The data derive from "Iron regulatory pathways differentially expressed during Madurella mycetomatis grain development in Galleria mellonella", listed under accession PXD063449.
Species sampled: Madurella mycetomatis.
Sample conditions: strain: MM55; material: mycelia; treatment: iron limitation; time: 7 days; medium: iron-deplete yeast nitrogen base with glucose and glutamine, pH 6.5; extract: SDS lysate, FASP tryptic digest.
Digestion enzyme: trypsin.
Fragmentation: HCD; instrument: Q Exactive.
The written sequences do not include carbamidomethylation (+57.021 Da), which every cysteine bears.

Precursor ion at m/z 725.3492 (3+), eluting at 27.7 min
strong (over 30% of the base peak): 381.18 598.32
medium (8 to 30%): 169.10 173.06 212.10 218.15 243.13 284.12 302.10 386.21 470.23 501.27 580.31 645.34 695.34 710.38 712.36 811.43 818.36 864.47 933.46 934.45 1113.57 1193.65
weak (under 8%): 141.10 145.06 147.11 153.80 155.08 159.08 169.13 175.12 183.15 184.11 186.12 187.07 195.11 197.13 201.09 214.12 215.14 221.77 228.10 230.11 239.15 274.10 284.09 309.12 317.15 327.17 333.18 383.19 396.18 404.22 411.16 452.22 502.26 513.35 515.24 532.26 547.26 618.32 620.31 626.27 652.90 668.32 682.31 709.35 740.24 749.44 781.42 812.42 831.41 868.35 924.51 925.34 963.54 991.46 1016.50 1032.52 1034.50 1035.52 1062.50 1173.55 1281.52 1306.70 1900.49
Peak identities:
internal PA-CO	141.10
a2	145.06
y1	147.11
internal GP	155.08
internal GE-CO	159.08
internal PA	169.10
internal PV-CO	169.13
b2	173.06
internal NP-CO	184.11
internal KG	186.12
internal GE	187.07
internal PP	195.11
internal PV	197.13
internal EA	201.09
internal NP	212.10
internal VN	214.12
internal EL-CO	215.14
y2	218.15
internal EL	243.13
a3	274.10
b3-H2O	284.09
internal PAD	284.12
b3	302.10
y3	333.18
internal PPAD	381.18
internal GPVE	383.19
y4	404.22
internal PPADA	452.22
y5	501.27
y6-H2O	580.31
y6	598.32
y13-NH3++	645.34
b13++	682.31
y7-NH3	695.34
y7	712.36
y8	811.43
b8	868.35
y9	924.51
y13	1306.70
Top hit: DGEADDHKGPVELVNPPADAK, probability 99%
Formula: C92H144N26O35
Mass error: -1.4 ppm
Matched intensity: 61%
Bonds covered: 12 of 20
Protein match: tRNA-aminoacylation cofactor ARC1 (MMYC01_207337, A0A175VWC7)
Taxon: Madurella mycetomatis